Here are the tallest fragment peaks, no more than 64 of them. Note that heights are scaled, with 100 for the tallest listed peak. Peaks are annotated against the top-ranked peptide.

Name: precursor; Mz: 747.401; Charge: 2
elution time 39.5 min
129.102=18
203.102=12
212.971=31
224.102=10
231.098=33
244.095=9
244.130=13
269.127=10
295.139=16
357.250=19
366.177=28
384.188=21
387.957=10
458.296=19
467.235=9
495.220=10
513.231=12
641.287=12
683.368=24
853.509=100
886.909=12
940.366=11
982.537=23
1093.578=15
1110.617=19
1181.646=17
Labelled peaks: y1-H2O = 129.102, b4-H2O = 295.139, y3 = 357.250, b5-H2O = 366.177, b5 = 384.188, y4 = 458.296, b6-NH3 = 495.220, internal-PSAQE = 513.231, b7 = 641.287, y13^2+ = 683.368, y8 = 853.509, y9 = 982.537, y10-NH3 = 1093.578, y10 = 1110.617, y11 = 1181.646
Peptide: AGPSAQEPGIQTPLK
Est. probability: 99%
Modified residues: none; Molecular formula: C65H108N18O22; Matched intensity: 69%; Bond coverage: 7 of 14; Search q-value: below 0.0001; Protein match: C-Jun-amino-terminal kinase-interacting protein 4 (SPAG9, A0A3Q1NAH5); Species: Bos taurus; Measured neutral mass: 1492.787 Da; Order not fixed by the main ion series: A1-G2, P3-S4, P8-Q11, P13-K15

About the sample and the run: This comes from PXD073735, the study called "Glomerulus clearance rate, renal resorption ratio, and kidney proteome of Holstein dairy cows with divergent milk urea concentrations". The sample is from Bos taurus. Proteins were cut into peptides with trypsin. MS instrument: Q Exactive HF.